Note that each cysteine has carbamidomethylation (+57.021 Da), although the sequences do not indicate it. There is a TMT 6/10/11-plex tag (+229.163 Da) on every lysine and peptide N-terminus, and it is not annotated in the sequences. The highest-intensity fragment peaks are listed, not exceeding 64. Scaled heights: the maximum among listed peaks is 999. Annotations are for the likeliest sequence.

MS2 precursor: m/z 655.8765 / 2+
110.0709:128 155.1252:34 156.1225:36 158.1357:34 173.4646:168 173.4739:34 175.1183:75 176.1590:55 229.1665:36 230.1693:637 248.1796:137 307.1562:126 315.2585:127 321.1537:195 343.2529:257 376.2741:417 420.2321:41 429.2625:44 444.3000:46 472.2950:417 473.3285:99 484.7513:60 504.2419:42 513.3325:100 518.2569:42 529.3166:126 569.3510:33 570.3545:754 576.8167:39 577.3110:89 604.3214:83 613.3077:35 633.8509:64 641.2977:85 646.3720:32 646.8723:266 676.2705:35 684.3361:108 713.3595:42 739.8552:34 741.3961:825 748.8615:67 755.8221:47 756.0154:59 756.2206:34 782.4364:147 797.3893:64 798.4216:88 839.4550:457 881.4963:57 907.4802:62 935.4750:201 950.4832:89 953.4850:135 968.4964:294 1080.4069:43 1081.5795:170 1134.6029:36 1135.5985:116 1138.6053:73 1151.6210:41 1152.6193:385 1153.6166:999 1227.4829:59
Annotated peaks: 110.0709 -> imm(H); 230.1693 -> cleaved tag; 315.2585 -> a1; 343.2529 -> b1; 376.2741 -> y1; 420.2321 -> y6^2; 444.3000 -> a2; 472.2950 -> b2; 484.7513 -> y7^2; 513.3325 -> y2; 529.3166 -> b3; 570.3545 -> y3; 646.8723 -> precursor-18^2; 741.3961 -> b5; 782.4364 -> y5; 798.4216 -> b6; 839.4550 -> y6; 907.4802 -> a7; 935.4750 -> b7; 950.4832 -> y7-18; 968.4964 -> y7
Sequences that fit:
  LEGPDGHK (prob. 0.99)
Mods: only the fixed ones | Formula: C52[13C]8H97N13[15N]2O17 | Theoretical neutral mass: 1309.7396 Da | Precursor error: -0.9 ppm | Matched intensity: 57% | Bonds covered: 6 of 7 | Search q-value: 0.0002 | From protein: Putative transcriptional repressor protein (CTHT_0070220, G0SHJ3) | Protein positions: 481-488 | Precursor neutral mass: 1309.738 Da | Order not shown by the fragments: P4-D5
Probable co-eluting peptide: GCGHVFCNQCVEDR, 3+, precursor 656.29. Ions: 175.1183 -> y1; 504.2419 -> b3; 518.2569 -> y4; 641.2977 -> b4; 1227.4829 -> y9

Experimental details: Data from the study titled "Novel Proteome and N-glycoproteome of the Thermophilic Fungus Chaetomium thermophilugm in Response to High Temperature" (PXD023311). The sample under study is from Thermochaetoides thermophila. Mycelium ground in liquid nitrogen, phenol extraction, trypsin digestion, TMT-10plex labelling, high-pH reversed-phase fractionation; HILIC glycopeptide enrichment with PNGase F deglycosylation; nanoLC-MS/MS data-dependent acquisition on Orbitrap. The sample: strain: CGMCC 3.17990; material: mycelium; medium: CCM medium; time: 3 days growth; temperature: 30, 50 and 55 °C mixed in one TMT set; fraction: 10. Proteins were cut into peptides with trypsin. Mass spectrometer Q Exactive Plus, fragmentation HCD.